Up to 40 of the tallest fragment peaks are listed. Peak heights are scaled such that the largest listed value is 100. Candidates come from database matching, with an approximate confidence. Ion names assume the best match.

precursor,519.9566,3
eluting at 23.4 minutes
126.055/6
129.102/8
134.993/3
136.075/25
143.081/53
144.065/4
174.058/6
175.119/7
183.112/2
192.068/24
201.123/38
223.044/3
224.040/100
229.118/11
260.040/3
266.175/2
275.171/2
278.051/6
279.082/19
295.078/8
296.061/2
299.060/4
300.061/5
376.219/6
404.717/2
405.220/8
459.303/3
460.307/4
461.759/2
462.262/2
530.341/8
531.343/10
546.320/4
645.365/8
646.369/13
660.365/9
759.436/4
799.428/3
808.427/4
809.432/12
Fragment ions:
275.171,y3 +GAK
376.219,y4 +T
546.320,y6 +GI
660.365,y7 +N
759.436,y8 +V
799.428,b8
129.102,y1-H2O
201.123,y2-NH3
Peptide: VKASTPSQVNGITGAK (90%)
PTMs: none | Calculated mass: 1556.8522 Da | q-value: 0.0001 | Taxon: Mus musculus | Precursor neutral mass: 1556.848 Da | Order not shown by the fragments: V1-Q8, G11-I12, G14-K16

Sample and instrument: The sample was prepared from Mus musculus. Sample details: strain: NIH-3T3; material: fibroblast cells; treatment: retroviral transduction of ARHGAP36-LAP; time: 24 hours after transduction; medium: DMEM with 10% calf serum; extract: LAP tandem affinity purification (anti-GFP and S-protein beads), on-bead digest. Protease: trypsin.